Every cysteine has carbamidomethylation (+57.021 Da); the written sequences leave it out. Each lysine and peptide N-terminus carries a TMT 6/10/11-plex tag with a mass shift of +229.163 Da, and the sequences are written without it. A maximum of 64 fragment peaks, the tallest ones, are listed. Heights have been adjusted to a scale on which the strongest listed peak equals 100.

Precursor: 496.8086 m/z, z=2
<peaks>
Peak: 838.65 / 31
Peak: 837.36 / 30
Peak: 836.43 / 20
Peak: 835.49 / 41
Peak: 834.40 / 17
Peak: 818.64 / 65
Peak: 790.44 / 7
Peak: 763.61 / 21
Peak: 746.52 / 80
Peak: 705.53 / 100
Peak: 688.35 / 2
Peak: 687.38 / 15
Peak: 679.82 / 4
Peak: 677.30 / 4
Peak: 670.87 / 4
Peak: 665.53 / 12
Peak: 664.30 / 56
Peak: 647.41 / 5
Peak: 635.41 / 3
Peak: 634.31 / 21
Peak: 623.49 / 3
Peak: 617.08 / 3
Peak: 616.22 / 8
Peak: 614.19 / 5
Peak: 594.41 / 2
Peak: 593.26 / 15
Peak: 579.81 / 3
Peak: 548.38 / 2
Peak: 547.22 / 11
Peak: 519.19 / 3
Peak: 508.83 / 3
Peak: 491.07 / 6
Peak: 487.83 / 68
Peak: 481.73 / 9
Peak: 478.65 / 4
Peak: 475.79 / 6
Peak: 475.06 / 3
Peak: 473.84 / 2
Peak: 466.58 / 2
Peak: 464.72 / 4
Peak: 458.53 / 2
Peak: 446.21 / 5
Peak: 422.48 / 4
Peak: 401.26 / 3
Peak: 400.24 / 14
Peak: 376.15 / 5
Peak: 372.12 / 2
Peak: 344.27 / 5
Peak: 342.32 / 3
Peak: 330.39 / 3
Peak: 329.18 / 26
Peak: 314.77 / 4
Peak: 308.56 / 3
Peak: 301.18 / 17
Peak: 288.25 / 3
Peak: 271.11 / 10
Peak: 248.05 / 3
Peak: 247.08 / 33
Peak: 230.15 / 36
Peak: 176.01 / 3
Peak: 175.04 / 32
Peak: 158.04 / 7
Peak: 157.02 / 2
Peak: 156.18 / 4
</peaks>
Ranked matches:
* VAFSAIR (85%)
* VAFSALR (15%)
Modifications: only the fixed ones; Calculated mass: 991.6018 Da; Error: +0.9 ppm; Share of listed intensity explained: 36%; Bond coverage: 5 of 6; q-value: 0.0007; Residues the ladder does not order: A5-I6
Ion assignments for the first candidate:
ion	m/z
y1	175.04
y4	446.21
y5	593.26
y6	664.30
b1	329.18
b2	400.24
b3	547.22
b4	634.31
y1-NH3	158.04
y2-NH3	271.11
b4-H2O	616.22
b5-H2O	687.38
a1	301.18
a3	519.19
a6	790.44
p-H2O++	487.83
b2 iso1	401.26
b3 iso1	548.38
y5 iso1	594.41
b4-H2O iso1	617.08
b4 iso1	635.41
b5-H2O iso1	688.35

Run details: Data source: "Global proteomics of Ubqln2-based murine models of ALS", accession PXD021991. The study's record names Homo sapiens and Mus musculus. Sample conditions: material: hippocampus; tmt channels: Ubqln2 knockout and wild type littermates mixed; method: TMT10-plex SPS-MS3, Orbitrap Fusion; fraction: 4. Protease for the digest: trypsin. These are CID spectra. Low-resolution MS/MS; allow 0.5 m/z on fragment masses.